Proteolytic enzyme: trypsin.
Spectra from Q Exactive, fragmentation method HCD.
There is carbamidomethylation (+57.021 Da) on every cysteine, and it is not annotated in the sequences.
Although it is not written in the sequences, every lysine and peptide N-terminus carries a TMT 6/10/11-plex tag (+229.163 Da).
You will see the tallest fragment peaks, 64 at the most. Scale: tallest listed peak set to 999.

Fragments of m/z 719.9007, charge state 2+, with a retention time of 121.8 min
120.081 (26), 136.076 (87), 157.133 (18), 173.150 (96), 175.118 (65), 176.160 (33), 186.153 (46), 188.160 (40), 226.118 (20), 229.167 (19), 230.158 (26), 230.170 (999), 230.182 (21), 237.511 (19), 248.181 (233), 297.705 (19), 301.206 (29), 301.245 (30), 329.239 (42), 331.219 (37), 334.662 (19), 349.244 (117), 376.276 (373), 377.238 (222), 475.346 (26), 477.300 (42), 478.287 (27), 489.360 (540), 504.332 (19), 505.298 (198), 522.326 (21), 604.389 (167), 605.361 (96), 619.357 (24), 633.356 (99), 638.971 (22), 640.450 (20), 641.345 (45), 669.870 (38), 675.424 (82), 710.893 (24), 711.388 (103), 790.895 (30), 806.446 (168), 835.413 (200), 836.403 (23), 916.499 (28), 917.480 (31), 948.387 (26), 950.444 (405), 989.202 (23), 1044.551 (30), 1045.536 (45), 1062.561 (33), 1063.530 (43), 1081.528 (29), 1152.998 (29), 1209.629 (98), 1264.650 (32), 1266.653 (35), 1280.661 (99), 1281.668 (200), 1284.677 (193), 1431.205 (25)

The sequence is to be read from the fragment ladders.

Precursor m/z 719.9007, charge 2+, neutral mass 1437.787 Da.

y series, read from the C-terminus, starting from water plus a proton (19.018):
y1 376.276: +357.258 = K(+229.16)
y2 489.360: +113.084 = L/I
y3 604.389: +115.029 = D
y5 806.446: +202.057 = tentatively D + S, order unknown
y7 1062.561: +256.115 = perhaps Q + Q
From the end of the y ladder to the whole peptide (MH+): 376.23 = F with the terminal +229.16

Start at 1.007 (a proton) and follow the b series from the N-terminus:
b1 377.238: +376.231 = F with the terminal +229.16
b2 505.298: +128.060 = Q
b3 633.356: +128.058 = Q
b5 835.413: +202.057 = tentatively D + S, order unknown
b6 950.444: +115.031 = D
b7 1063.530: +113.086 = L/I
What remains between the final b ion and the whole peptide (MH+, less water)? 357.25 = K(+229.16)

From these steps alone: FQQ(202.057 Da)DLK. Mass does not tell L from I, so L stands for either.

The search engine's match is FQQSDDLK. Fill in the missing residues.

Gap 202.057 -> SD (202.059)
Whole peptide: calculated 1437.787 Da, measured 1437.787.

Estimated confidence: 0.99
Assigned peaks:
ion	m/z
imm F	120.081
cleaved tag	230.170
a1	349.244
y1	376.276
b1	377.238
a2	477.300
y2	489.360
b2	505.298
y3	604.389
a3	605.361
b3	633.356
precursor-H2O²⁺	710.893
precursor-NH3²⁺	711.388
y5	806.446
b5	835.413
y6-H2O	916.499
y6-NH3	917.480
b6	950.444
y7-H2O	1044.551
y7-NH3	1045.536
y7	1062.561
b7	1063.530